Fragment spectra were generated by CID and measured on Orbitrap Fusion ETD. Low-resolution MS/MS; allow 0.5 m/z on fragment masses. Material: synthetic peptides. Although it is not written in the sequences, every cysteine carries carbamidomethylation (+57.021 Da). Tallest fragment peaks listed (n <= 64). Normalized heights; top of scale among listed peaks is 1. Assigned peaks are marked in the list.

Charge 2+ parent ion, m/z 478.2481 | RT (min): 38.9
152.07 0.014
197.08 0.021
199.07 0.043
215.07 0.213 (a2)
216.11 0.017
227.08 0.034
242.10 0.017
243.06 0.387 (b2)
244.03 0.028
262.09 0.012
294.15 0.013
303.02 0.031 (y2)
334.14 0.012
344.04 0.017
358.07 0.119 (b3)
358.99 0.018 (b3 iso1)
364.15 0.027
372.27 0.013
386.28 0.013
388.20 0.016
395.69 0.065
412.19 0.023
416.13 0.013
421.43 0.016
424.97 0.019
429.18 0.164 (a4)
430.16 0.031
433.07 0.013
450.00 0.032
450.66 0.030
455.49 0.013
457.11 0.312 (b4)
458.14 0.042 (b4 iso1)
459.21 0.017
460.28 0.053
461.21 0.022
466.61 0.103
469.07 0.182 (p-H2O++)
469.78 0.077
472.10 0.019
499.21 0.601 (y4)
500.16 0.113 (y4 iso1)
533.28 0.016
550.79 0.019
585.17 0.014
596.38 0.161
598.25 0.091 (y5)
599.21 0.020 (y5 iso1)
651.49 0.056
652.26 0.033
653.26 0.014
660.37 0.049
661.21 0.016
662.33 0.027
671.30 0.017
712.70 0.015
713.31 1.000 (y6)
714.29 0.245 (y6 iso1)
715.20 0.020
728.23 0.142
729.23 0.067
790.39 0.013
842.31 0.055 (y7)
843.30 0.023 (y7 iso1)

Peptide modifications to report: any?
No modification to report.

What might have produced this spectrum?
LEDVPVHF
Match probability: 0.99

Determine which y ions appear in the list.
y2, y4, y5, y6 and y7.

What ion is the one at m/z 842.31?
Ion y7 is the peak at m/z 842.31: the last 7 residues (EDVPVHF), charge 1+.

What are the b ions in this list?
b2, b3 and b4.